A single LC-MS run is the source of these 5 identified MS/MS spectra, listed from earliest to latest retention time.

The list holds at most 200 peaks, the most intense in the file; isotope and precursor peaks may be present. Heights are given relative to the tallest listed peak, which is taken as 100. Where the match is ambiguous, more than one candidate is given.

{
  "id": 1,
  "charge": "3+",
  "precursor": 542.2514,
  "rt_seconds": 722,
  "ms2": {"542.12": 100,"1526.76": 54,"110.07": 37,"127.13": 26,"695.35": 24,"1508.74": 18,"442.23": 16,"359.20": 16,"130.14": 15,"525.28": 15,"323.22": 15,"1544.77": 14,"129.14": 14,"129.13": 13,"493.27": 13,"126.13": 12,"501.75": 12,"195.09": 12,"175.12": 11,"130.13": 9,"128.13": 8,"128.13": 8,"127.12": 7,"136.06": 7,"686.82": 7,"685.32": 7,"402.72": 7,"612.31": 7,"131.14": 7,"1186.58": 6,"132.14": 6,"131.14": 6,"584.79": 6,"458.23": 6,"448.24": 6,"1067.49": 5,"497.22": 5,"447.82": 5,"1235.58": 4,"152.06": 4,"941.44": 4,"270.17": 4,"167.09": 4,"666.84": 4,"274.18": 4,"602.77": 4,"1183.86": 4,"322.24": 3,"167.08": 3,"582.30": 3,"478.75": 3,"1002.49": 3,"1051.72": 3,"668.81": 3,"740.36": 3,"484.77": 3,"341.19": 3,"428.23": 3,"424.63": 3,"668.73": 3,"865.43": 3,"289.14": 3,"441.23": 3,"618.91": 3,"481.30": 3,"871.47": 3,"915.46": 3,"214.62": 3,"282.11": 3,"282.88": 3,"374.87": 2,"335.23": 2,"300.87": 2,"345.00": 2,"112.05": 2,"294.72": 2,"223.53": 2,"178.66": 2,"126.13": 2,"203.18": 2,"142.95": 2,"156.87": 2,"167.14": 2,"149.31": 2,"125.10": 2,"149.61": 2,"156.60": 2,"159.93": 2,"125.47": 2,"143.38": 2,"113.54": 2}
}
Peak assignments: [(110.07, "immonium H"), (127.13, "tag reporter"), (359.20, "y3"), (130.14, "tag reporter"), (525.28, "y5-H3PO4"), (129.14, "tag reporter"), (129.13, "tag reporter"), (126.13, "tag reporter"), (501.75, "b8 2+"), (175.12, "y1"), (130.13, "tag reporter"), (128.13, "tag reporter"), (128.13, "tag reporter"), (127.12, "tag reporter"), (612.31, "y6-H3PO4"), (131.14, "tag reporter"), (132.14, "tag reporter"), (131.14, "tag reporter"), (584.79, "b10-H3PO4 2+"), (458.23, "b7 2+"), (941.44, "y10-H3PO4"), (1002.49, "b8"), (740.36, "y7-H3PO4"), (341.19, "y3-H2O"), (428.23, "y4-H3PO4"), (915.46, "b7"), (214.62, "y4-H3PO4 2+"), (126.13, "tag reporter")]
Call: (tmtpro)-HGSGSGQSPS(ph)PSR (confidence 98%)

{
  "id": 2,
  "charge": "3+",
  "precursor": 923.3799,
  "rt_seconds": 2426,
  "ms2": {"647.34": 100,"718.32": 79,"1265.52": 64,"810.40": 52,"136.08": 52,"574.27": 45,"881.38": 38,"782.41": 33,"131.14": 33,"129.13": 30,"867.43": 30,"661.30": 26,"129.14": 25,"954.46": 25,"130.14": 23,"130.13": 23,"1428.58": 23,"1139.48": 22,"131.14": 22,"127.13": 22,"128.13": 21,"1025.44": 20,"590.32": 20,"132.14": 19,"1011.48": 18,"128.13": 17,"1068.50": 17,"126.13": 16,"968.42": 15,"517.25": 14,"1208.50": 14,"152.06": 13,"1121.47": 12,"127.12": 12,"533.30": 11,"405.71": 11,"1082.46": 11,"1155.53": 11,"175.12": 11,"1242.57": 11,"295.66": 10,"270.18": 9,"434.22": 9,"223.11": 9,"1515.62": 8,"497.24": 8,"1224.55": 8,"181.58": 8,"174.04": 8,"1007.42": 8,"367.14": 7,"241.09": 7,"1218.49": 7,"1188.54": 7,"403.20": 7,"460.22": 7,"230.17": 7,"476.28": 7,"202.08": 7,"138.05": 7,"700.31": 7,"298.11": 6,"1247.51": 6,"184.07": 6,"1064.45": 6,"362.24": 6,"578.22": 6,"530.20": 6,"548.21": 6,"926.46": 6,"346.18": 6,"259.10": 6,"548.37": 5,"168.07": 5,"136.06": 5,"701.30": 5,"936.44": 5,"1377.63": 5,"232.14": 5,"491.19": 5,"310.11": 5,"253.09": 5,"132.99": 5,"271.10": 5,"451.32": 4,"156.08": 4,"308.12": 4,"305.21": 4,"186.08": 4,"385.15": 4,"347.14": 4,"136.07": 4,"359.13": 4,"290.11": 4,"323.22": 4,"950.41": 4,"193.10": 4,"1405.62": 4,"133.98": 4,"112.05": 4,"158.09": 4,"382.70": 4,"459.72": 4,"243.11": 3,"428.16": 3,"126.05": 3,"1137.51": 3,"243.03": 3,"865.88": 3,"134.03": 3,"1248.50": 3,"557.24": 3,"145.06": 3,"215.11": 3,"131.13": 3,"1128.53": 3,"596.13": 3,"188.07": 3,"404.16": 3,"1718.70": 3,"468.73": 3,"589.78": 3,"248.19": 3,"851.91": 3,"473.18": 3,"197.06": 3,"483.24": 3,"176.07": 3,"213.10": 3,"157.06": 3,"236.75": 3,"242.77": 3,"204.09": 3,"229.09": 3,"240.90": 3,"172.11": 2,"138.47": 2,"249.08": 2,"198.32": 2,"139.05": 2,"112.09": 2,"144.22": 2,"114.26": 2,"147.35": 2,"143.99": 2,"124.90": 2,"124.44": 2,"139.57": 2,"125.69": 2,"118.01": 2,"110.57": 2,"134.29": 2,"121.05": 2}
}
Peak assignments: [(647.34, "b6"), (718.32, "y10"), (1265.52, "y17-H3PO4"), (810.40, "b7"), (136.08, "immonium Y"), (574.27, "y8"), (881.38, "y11"), (782.41, "a7"), (131.14, "tag reporter"), (129.13, "tag reporter"), (867.43, "b8"), (661.30, "y9"), (129.14, "tag reporter"), (954.46, "b9"), (130.14, "tag reporter"), (130.13, "tag reporter"), (1428.58, "y18-H3PO4"), (1139.48, "y15"), (131.14, "tag reporter"), (127.13, "tag reporter"), (128.13, "tag reporter"), (1025.44, "y13"), (590.32, "b5"), (132.14, "tag reporter"), (1011.48, "b10"), (128.13, "tag reporter"), (1068.50, "b11"), (126.13, "tag reporter"), (968.42, "y12"), (517.25, "y7"), (1208.50, "y16-H3PO4"), (1121.47, "y15-H2O"), (127.12, "tag reporter"), (533.30, "b4"), (1082.46, "y14"), (1155.53, "b12"), (175.12, "y1"), (1242.57, "b13"), (1515.62, "y19-H3PO4"), (1224.55, "b13-H2O"), (1007.42, "y13-H2O"), (403.20, "y5"), (460.22, "y6"), (476.28, "b3"), (202.08, "int(GSG)"), (700.31, "y10-H2O"), (184.07, "int(GSG-H2O)"), (1064.45, "y14-H2O"), (362.24, "b1"), (926.46, "a9"), (346.18, "y4"), (259.10, "int(GSGG)"), (701.30, "y10-NH3"), (936.44, "b9-H2O"), (1377.63, "a14"), (232.14, "y2"), (308.12, "int(YGS)"), (305.21, "intact tag"), (290.11, "int(YGS-H2O)"), (950.41, "y12-H2O"), (1405.62, "b14"), (158.09, "y1-NH3"), (1137.51, "b12-H2O"), (557.24, "y8-NH3"), (145.06, "int(GS)"), (215.11, "y2-NH3"), (131.13, "tag reporter"), (229.09, "int(GGGG)"), (112.09, "immonium R-NH3")]
Call: (tmtpro)-GGGGGGYGSGGSSYGS(ph)GGGSYGSGGGGGGGR (confidence 99%)

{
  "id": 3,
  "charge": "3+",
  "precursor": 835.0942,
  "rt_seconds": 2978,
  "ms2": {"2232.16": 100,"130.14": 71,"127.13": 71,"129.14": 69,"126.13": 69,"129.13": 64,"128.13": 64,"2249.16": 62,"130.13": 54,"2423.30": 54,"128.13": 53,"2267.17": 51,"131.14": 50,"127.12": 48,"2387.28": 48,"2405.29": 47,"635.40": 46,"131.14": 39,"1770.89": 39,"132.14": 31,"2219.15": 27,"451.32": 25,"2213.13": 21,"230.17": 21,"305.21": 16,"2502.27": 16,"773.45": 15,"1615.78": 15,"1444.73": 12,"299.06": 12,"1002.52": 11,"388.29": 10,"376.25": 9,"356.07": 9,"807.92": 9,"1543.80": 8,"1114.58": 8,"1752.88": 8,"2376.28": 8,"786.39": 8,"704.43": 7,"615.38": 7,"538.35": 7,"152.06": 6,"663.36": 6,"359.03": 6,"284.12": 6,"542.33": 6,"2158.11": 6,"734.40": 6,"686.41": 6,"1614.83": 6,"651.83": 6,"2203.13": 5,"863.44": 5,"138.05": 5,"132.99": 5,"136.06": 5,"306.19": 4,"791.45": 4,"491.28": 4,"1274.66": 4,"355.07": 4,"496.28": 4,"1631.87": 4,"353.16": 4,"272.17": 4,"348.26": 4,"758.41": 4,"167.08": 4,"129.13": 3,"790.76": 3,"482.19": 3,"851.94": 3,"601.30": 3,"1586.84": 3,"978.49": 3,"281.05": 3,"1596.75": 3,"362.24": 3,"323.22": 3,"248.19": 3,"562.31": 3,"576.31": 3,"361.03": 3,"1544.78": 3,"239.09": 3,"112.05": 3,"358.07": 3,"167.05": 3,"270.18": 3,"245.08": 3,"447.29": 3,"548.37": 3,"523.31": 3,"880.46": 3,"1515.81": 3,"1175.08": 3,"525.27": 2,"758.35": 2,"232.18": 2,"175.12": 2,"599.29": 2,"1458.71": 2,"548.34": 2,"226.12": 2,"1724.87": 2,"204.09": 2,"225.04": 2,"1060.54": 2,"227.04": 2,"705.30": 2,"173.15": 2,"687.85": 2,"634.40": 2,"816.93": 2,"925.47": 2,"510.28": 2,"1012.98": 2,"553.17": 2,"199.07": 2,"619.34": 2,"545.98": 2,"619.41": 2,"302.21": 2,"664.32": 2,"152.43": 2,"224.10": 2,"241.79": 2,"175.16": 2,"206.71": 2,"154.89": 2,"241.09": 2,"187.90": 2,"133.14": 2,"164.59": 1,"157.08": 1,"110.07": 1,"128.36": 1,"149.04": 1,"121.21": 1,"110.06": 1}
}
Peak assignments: [(130.14, "tag reporter"), (127.13, "tag reporter"), (129.14, "tag reporter"), (126.13, "tag reporter"), (129.13, "tag reporter"), (128.13, "tag reporter"), (130.13, "tag reporter"), (128.13, "tag reporter"), (131.14, "tag reporter"), (127.12, "tag reporter"), (635.40, "y3"), (131.14, "tag reporter"), (1770.89, "b16-H3PO4"), (132.14, "tag reporter"), (451.32, "y1"), (305.21, "intact tag"), (1444.73, "b12"), (1002.52, "b7-NH3"), (807.92, "b14 2+"), (1543.80, "b13"), (704.43, "y4-H3PO4"), (538.35, "y2"), (663.36, "b4"), (284.12, "int(PGE)"), (734.40, "b5"), (1614.83, "b14"), (651.83, "b10 2+"), (863.44, "b6"), (791.45, "y5-H3PO4"), (491.28, "b2"), (129.13, "tag reporter"), (1586.84, "a14"), (362.24, "b1"), (562.31, "b3"), (1515.81, "a13"), (525.27, "int(PGEAAV)"), (510.28, "b7 2+"), (133.14, "tag reporter")]
Call: (tmtpro)-GEATAERPGEAAVASS(ph)PSK(tmtpro) (confidence 95%)

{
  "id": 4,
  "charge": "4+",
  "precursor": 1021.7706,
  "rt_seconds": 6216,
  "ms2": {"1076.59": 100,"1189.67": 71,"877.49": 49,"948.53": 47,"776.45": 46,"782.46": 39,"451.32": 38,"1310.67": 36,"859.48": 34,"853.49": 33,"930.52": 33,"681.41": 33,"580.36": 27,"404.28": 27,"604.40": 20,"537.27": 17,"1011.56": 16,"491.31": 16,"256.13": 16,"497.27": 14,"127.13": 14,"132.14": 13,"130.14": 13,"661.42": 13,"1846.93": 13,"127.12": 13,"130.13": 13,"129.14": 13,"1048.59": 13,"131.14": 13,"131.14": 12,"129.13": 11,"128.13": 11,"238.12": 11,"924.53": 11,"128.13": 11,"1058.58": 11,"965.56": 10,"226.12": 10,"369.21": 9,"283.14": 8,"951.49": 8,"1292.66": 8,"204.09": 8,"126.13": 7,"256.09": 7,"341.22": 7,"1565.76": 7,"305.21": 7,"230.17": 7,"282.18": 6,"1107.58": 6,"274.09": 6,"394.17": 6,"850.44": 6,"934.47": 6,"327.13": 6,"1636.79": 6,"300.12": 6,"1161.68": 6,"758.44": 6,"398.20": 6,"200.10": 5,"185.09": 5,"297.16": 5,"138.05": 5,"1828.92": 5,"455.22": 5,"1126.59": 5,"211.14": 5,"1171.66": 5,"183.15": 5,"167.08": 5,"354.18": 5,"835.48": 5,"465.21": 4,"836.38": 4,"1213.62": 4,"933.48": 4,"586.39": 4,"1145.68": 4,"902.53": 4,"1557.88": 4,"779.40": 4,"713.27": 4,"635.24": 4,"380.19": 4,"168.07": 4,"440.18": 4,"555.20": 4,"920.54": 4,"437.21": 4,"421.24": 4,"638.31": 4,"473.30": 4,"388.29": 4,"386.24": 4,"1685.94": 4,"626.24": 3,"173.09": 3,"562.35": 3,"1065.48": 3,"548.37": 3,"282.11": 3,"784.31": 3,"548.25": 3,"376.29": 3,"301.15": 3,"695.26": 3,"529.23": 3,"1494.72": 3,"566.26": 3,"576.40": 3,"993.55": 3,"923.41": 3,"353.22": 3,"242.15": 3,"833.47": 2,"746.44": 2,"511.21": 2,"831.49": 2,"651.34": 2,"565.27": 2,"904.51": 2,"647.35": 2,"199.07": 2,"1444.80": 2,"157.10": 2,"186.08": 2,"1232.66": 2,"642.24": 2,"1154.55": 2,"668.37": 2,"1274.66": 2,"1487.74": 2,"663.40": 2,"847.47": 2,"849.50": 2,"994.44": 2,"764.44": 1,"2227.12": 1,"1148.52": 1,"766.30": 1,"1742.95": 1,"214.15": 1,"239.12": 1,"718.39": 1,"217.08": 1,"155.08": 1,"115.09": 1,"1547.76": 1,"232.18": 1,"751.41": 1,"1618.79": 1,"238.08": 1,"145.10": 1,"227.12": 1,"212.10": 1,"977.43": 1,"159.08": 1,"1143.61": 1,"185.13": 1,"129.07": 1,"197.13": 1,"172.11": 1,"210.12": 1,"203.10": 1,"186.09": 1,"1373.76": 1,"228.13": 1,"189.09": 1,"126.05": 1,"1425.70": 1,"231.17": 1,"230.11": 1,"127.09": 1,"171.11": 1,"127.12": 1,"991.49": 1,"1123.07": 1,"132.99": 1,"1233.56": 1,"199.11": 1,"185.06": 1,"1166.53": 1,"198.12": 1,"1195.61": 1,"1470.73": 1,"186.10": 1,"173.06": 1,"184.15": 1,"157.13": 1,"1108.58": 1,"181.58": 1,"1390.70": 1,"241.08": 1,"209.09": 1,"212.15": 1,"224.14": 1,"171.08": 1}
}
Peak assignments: [(1076.59, "b8"), (1189.67, "b9"), (877.49, "b6"), (948.53, "b7"), (776.45, "b5"), (782.46, "y4"), (451.32, "y1"), (1310.67, "y10"), (859.48, "b6-H2O"), (853.49, "y5"), (930.52, "b7-H2O"), (681.41, "y3"), (580.36, "y2"), (404.28, "b1"), (604.40, "b3"), (1011.56, "y7"), (491.31, "b2"), (256.13, "int(PSA)"), (497.27, "int(PSALQ)"), (127.13, "tag reporter"), (132.14, "tag reporter"), (130.14, "tag reporter"), (661.42, "b4"), (1846.93, "y16-H3PO4"), (127.12, "tag reporter"), (130.13, "tag reporter"), (129.14, "tag reporter"), (1048.59, "a8"), (131.14, "tag reporter"), (131.14, "tag reporter"), (129.13, "tag reporter"), (128.13, "tag reporter"), (238.12, "int(PSA-H2O)"), (924.53, "y6"), (128.13, "tag reporter"), (1058.58, "b8-H2O"), (226.12, "int(PQ)"), (369.21, "int(IPSA)"), (283.14, "int(QGP)"), (1292.66, "y10-H2O"), (126.13, "tag reporter"), (1565.76, "y13-H3PO4"), (305.21, "intact tag"), (282.18, "int(PLA)"), (1636.79, "y14-H3PO4"), (300.12, "int(DPS)"), (1161.68, "a9"), (758.44, "b5-H2O"), (398.20, "int(PQAT)"), (200.10, "int(AQ)"), (185.09, "int(PS)"), (297.16, "int(PQA)"), (1126.59, "y8"), (211.14, "int(IP)"), (1171.66, "b9-H2O"), (183.15, "int(IP-CO)"), (167.08, "int(PS-H2O)"), (354.18, "int(GPQA)"), (835.48, "y5-H2O"), (1213.62, "y9"), (586.39, "b3-H2O"), (1557.88, "b13"), (635.24, "int(PLAAS(ph)D)"), (920.54, "a7"), (473.30, "b2-H2O"), (1685.94, "b14"), (173.09, "int(TA)"), (562.35, "y2-H2O"), (282.11, "int(DPS-H2O)"), (376.29, "a1"), (301.15, "int(TAQ)"), (529.23, "int(PSDSAA)"), (1494.72, "y12-H3PO4"), (576.40, "a3"), (993.55, "y7-H2O"), (353.22, "int(PLAA)"), (242.15, "int(QI)"), (199.07, "int(DT-H2O)"), (1444.80, "b12"), (157.10, "int(PS-CO)"), (663.40, "y3-H2O"), (849.50, "a6"), (764.44, "y4-H2O"), (1742.95, "b15"), (214.15, "int(QI-CO)"), (239.12, "int(PSA-H2O) iso1"), (217.08, "int(DT)"), (155.08, "int(GP)"), (145.10, "int(TA-CO)"), (227.12, "int(PQ) iso1"), (212.10, "int(SAA-H2O)"), (159.08, "int(SA)"), (185.13, "int(AL)"), (172.11, "int(AQ-CO)"), (203.10, "int(TT)"), (186.09, "int(QG)"), (1373.76, "b11"), (189.09, "int(DT-CO)"), (1425.70, "y11"), (230.11, "int(SAA)"), (127.09, "int(GP-CO)"), (171.11, "int(LG)"), (127.12, "tag reporter"), (199.11, "int(TP)"), (198.12, "int(PQ-CO)"), (1195.61, "y9-H2O"), (173.06, "int(GD)"), (184.15, "int(IP-CO) iso1"), (157.13, "int(AL-CO)"), (212.15, "int(IP) iso1")]
Call: (tmtpro)-VSLGDTAQIPSALQGPQATPLAAS(ph)DPSDSAATTEK(tmtpro) (confidence 98%)

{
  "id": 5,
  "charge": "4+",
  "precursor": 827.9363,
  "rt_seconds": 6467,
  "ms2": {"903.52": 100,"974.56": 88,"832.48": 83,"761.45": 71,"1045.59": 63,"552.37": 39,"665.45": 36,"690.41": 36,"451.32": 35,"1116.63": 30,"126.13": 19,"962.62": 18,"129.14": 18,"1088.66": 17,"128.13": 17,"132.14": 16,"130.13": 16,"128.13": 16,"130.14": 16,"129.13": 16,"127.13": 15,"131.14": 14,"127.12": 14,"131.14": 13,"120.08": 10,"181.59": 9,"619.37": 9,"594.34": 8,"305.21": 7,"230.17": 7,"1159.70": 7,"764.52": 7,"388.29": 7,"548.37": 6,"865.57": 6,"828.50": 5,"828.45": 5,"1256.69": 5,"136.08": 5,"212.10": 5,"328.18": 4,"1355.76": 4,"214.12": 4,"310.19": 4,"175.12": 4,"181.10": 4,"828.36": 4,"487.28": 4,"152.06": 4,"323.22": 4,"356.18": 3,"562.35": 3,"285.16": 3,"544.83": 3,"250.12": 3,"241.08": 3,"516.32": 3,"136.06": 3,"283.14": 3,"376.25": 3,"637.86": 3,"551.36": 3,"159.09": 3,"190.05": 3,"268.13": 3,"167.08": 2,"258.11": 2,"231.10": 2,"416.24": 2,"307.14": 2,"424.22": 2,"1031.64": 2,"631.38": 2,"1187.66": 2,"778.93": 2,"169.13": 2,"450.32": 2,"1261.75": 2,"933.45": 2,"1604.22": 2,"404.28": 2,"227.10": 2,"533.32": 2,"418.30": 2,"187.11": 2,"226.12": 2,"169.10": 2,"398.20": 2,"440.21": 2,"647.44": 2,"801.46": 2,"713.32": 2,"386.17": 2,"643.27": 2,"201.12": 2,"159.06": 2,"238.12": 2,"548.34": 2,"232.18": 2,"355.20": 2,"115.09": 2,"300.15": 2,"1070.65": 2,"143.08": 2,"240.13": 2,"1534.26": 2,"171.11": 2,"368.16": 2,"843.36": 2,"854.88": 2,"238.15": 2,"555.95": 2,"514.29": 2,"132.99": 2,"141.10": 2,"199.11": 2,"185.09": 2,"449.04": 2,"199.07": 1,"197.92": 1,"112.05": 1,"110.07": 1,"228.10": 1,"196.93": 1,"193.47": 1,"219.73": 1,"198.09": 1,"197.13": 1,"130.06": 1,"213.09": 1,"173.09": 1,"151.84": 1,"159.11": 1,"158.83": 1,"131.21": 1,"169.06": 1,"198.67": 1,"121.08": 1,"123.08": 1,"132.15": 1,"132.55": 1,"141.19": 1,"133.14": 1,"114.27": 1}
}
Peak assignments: [(903.52, "b8"), (974.56, "b9"), (832.48, "b7"), (761.45, "b6"), (1045.59, "b10"), (552.37, "y2"), (665.45, "y3"), (690.41, "b5"), (451.32, "y1"), (1116.63, "b11"), (126.13, "tag reporter"), (962.62, "y6"), (129.14, "tag reporter"), (1088.66, "y8-H3PO4"), (128.13, "tag reporter"), (132.14, "tag reporter"), (130.13, "tag reporter"), (128.13, "tag reporter"), (130.14, "tag reporter"), (129.13, "tag reporter"), (127.13, "tag reporter"), (131.14, "tag reporter"), (127.12, "tag reporter"), (131.14, "tag reporter"), (619.37, "b4"), (305.21, "intact tag"), (1159.70, "y9-H3PO4"), (764.52, "y4"), (865.57, "y5"), (1256.69, "b13-H2O"), (1355.76, "b14-H2O"), (214.12, "int(AAA)"), (181.10, "int(PT-H2O)"), (285.16, "int(AAAA)"), (544.83, "y8-H3PO4 2+"), (516.32, "y7-H3PO4 2+"), (376.25, "b1"), (1031.64, "y7-H3PO4"), (1187.66, "b12"), (187.11, "int(SV)"), (169.10, "int(SV-H2O)"), (647.44, "y3-H2O"), (201.12, "int(TV)"), (548.34, "b3"), (115.09, "int(AA-CO)"), (143.08, "int(AA)"), (171.11, "int(VA)"), (199.11, "int(PT)"), (173.09, "int(TA)"), (159.11, "int(SV-CO)"), (132.15, "tag reporter"), (133.14, "tag reporter")]
Call: (tmtpro)-ATAAAAAAAAAASVASASSSSTAGS(ph)PTVLTK(tmtpro) (confidence 99%)

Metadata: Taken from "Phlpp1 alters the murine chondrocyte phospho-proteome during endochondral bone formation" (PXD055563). The sample was prepared from Mus musculus. Recorded for this sample: material: chondrocytes; extract: phosphopeptide enriched (Fe-NTA); fraction: 12. Digestion: trypsin. Data were collected on Orbitrap Fusion Lumos.